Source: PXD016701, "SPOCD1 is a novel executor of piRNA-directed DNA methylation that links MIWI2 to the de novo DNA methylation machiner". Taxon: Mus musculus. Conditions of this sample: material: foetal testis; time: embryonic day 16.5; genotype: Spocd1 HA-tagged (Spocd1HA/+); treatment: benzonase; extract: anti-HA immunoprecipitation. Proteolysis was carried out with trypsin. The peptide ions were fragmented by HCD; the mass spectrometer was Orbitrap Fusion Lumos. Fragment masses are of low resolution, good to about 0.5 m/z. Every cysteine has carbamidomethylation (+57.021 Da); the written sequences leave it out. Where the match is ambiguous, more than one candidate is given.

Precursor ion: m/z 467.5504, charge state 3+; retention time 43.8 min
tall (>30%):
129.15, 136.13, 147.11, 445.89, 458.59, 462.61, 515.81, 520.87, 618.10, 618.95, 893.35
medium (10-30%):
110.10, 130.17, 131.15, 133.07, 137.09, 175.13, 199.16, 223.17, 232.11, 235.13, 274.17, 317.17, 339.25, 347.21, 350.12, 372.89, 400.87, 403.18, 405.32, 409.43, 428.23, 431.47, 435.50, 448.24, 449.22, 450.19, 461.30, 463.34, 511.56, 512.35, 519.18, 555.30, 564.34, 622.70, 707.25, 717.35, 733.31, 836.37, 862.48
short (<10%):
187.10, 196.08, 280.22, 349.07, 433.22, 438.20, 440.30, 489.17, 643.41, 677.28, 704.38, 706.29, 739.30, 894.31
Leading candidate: ICPHGPGYATDGR, 99%
PTMs: only the fixed ones
Elemental formula: C59H89N19O19S
Monoisotopic mass: 1399.6303 Da
Mass error: -0.7 ppm
Cleavages seen: 10 of 12
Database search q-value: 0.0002
Protein: Fibrillin-2 (Fbn2, Q61555)
Residues: 2429-2441
Species: Mus musculus
Observed mass: 1399.629 Da
Annotated peaks: H immonium 110.10, Y immonium 136.13, y1 175.13, y2 232.11, b2 274.17, y3 347.21, y4 448.24, y10 2+ 515.81, y5 519.18, y11 2+ 564.34, y7 739.30, y8 836.37, y9 893.35, y9 iso1 894.31